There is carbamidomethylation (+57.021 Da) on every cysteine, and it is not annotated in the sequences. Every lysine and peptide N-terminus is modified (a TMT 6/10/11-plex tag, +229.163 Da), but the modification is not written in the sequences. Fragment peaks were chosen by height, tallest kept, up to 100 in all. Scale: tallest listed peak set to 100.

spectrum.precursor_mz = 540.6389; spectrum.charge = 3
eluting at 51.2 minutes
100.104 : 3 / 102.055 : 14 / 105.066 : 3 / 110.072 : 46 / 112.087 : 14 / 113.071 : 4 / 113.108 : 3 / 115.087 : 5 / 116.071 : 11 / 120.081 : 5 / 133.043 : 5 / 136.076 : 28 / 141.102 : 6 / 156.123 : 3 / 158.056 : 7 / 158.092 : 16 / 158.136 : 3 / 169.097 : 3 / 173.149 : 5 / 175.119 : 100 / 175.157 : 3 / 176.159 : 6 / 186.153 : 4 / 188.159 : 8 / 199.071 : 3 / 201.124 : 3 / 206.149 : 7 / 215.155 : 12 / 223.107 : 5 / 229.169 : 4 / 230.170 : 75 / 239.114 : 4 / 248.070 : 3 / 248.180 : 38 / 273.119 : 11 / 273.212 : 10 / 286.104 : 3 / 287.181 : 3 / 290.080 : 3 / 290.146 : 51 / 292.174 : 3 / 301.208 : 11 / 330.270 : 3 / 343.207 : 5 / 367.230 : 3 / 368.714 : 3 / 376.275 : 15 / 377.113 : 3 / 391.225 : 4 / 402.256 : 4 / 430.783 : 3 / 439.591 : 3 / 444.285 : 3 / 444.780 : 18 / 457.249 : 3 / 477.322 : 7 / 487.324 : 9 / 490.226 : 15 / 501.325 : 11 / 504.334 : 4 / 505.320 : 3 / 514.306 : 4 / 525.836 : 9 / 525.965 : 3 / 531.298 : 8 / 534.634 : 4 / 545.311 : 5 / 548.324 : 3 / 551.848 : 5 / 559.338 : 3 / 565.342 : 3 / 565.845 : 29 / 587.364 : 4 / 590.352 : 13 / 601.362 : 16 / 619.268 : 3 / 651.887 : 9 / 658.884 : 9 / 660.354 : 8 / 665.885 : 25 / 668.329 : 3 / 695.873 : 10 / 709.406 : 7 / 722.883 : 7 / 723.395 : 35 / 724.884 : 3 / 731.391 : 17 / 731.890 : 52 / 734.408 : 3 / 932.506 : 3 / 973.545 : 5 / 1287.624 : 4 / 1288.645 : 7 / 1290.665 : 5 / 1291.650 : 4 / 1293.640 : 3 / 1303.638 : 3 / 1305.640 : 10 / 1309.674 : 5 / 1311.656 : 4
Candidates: {"ATEKLEAEDR": "99%"}
Modifications: only the fixed ones
Molecular formula: C63[13C]8H120N16[15N]2O24
Mass error: +1.0 ppm
Explained intensity: 47%
Backbone bonds with an ion: 9 of 9
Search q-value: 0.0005
Measured neutral mass: 1618.895 Da
Residues the ladder does not order: none
Peak assignments: 175.119 (y1); 230.170 (tag ion); 290.146 (y2); 723.395 (b9++); 565.845 (b6++); 665.885 (b8++); 444.780 (b4++); 601.362 (b7++); 158.092 (y1-NH3); 490.226 (y4); 102.055 (imm E); 112.087 (imm R-NH3); 273.119 (y2-NH3); 301.208 (b1); 501.325 (b5++); 273.212 (a1); 531.298 (b3); 660.354 (y9++); 545.311 (y7++); 402.256 (b2); 534.634 (precursor-H2O+++); 619.268 (y5)

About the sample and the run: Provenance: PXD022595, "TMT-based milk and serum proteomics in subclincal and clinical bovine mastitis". In terms of species, the sample is from Bos taurus. Naturally occurring bovine mastitis was studied by quantifying milk and serum proteome changes in healthy cows, cows with subclinical mastitis and cows with clinical mastitis. Samples from individual cows were TMT sixplex labelled together with a pooled internal standard and analysed by shotgun LC-MS/MS; these runs are the serum sets. BCA protein assay; 35 µg protein reduced (DTT), alkylated (IAA), acetone-precipitated, trypsin-digested; TMT sixplex labelling with pooled internal standard; DDA LC-MS/MS on Q Exactive. The sample: material: serum. The protein sample was treated with trypsin for digestion. What were the spectra measured on? Q Exactive.